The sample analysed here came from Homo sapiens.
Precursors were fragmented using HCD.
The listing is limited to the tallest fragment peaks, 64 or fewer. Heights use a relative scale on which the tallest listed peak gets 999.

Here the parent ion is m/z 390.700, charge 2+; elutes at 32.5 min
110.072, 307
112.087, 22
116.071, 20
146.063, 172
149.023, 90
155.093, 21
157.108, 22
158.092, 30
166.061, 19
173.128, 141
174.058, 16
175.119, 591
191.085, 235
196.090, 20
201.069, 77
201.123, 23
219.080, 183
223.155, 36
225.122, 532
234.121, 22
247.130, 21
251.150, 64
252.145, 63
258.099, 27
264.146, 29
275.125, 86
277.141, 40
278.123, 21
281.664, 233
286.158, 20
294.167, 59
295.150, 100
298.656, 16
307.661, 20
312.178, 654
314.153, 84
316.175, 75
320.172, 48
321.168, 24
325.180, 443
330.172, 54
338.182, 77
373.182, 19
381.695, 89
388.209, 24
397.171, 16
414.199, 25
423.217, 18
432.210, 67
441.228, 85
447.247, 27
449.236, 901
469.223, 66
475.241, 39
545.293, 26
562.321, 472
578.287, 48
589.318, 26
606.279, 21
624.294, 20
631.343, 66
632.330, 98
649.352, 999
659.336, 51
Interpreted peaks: 175.119 -> y1+, 312.178 -> y2+, 449.236 -> y3+, 562.321 -> y4+, 281.664 -> y4++, 649.352 -> y5+, 325.180 -> y5++, 219.080 -> b2+, 469.223 -> b4+, 606.279 -> b5+, 157.108 -> y1-H2O+, 158.092 -> y1-NH3+, 294.167 -> y2-H2O+, 295.150 -> y2-NH3+, 432.210 -> y3-NH3+, 545.293 -> y4-NH3+, 631.343 -> y5-H2O+, 632.330 -> y5-NH3+, 316.175 -> y5-H2O++, 201.069 -> b2-H2O+, 314.153 -> b3-H2O+, 191.085 -> a2+, 441.228 -> a4+, 578.287 -> a5+, 381.695 -> p-H2O++, 173.128 -> int. SL-CO, 201.123 -> int. SL, 223.155 -> int. LH-CO, 247.130 -> int. HH-CO, 251.150 -> int. LH, 275.125 -> int. HH, 320.172 -> int. SLH-H2O, 338.182 -> int. SLH, 388.209 -> int. LHH, 475.241 -> int. SLHH, 110.072 -> imm(H), 112.087 -> imm(R-NH3)
Top hit: MSLHHR
Conf.: 99%
Could also be: nothing close
Formula: C32H53N13O8S
Theoretical neutral mass: 779.3861 Da
Share of listed intensity explained: 82%
Cleavages seen: 5 of 5
Organism: Homo sapiens
Neutral mass: 779.385 Da